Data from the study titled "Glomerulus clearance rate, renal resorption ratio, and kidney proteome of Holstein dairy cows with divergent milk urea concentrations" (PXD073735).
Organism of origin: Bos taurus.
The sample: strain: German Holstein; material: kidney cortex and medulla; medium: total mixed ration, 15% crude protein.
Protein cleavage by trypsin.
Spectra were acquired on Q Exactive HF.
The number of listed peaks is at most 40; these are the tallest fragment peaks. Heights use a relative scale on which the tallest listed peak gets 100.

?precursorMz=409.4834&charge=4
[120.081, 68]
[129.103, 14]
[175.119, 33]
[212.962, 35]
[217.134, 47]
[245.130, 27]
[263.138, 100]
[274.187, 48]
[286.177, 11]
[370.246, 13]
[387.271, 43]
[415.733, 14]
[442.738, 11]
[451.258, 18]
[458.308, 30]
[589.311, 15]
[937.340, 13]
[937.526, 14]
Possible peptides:
#1 KHVQLSHAFEALVR, probability 0.90
PTMs: none
Elemental formula: C74H119N23O19
Calculated monoisotopic mass: 1633.9053 Da
Bonds covered: 6 of 13
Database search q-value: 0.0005
Protein: Aromatic-L-amino-acid decarboxylase (DDC, P27718)
Position in protein: 380-393
Protein's organism: Bos taurus
Measured neutral mass: 1633.904 Da
Order not fixed by the main ion series: K1-H7, F9-E10
Labelled peaks: imm. F 120.081; y1 175.119; y2 274.187; y3-17 370.246; y3 387.271; b7^2 415.733; b8-17^2 442.738; b8^2 451.258; y4 458.308; b10^2 589.311